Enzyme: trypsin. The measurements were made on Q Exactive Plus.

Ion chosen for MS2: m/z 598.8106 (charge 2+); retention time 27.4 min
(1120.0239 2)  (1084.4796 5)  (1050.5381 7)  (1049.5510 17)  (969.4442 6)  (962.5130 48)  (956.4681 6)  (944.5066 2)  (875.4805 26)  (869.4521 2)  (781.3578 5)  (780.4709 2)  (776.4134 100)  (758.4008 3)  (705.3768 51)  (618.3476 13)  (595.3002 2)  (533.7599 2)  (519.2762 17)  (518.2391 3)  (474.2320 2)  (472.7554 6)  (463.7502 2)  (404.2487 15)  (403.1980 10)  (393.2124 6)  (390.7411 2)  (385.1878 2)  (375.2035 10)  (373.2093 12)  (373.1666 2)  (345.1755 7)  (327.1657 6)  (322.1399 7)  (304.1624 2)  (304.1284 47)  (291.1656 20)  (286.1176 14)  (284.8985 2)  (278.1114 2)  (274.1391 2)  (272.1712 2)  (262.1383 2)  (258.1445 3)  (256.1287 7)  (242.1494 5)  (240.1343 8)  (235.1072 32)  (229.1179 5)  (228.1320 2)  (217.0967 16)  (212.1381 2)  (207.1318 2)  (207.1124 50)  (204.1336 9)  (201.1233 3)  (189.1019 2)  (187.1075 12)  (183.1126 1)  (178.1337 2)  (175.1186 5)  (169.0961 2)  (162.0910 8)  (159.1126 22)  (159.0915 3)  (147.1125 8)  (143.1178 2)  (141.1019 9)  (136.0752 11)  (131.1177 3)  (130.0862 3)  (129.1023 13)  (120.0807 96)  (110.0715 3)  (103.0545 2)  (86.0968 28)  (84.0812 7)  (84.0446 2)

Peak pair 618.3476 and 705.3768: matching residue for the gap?
The observed gap, 87.0292, agrees with the residue mass of serine (S), 87.0320.

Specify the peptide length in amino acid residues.
Residues: 12.

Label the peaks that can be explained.
  84.0812 immonium K-NH3
  86.0968 immonium L/I
  120.0807 immonium F
  129.1023 y1-H2O
  130.0862 y1-NH3
  147.1125 y1
  183.1126 int. LS-H2O
  187.1075 y2-NH3
  201.1233 int. LS
  204.1336 y2
  207.1124 a2
  217.0967 b2-H2O
  229.1179 int. DL
  235.1072 b2
  240.1343 int. SVA-H2O
  258.1445 int. SVA
  274.1391 y3-NH3
  291.1656 y3
  304.1284 b3-H2O
  322.1399 b3
  345.1755 int. SSVA
  403.1980 b4-H2O
  404.2487 y4
  472.7554 y10-H2O^2+
  474.2320 b5-H2O
  519.2762 y5
  618.3476 y6
  705.3768 y7
  758.4008 y8-H2O
  776.4134 y8
  875.4805 y9
  944.5066 y10-H2O
  962.5130 y10
  1049.5510 y11

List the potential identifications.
{"FSSVASVDLSGK": "99%"}

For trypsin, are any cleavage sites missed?
Missed cleavages: none.

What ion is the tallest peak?
The ion y8 accounts for m/z 776.4134: the last 8 residues (ASVDLSGK), charge 1+.

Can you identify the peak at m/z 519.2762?
You are looking at y5 at m/z 519.2762, which corresponds to the last 5 residues (DLSGK), charge 1+.

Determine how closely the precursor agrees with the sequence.
The calculated m/z is 598.8115, so the error is -1.5 ppm.